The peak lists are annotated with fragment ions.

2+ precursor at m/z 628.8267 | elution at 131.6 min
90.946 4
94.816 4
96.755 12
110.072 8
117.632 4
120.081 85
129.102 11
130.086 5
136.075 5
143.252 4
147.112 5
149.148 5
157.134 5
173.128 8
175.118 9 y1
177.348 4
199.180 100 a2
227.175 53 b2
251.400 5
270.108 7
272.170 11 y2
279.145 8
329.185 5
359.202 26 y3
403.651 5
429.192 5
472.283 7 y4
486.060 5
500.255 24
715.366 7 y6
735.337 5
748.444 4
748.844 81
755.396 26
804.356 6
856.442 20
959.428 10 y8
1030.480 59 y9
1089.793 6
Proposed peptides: {"ILADENELSPR": 0.99}
Elemental formula: C53H89N15O20; Calculated mass: 1255.6408 Da; Error: -1.6 ppm; Backbone bonds with an ion: 7 of 10; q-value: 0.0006; From protein: Anion exchange protein (TRIADDRAFT_54168, B3RRA8); Residues: 461-471; Neutral mass: 1255.639 Da; Residues whose order the peaks leave open: D4-E5, N6-E7

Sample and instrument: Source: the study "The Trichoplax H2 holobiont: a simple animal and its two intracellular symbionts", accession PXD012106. The biological source of the sample is Trichoplax sp. H2. Sample details: material: whole animals. enzyme=trypsin. Acquired on Q Exactive with HCD.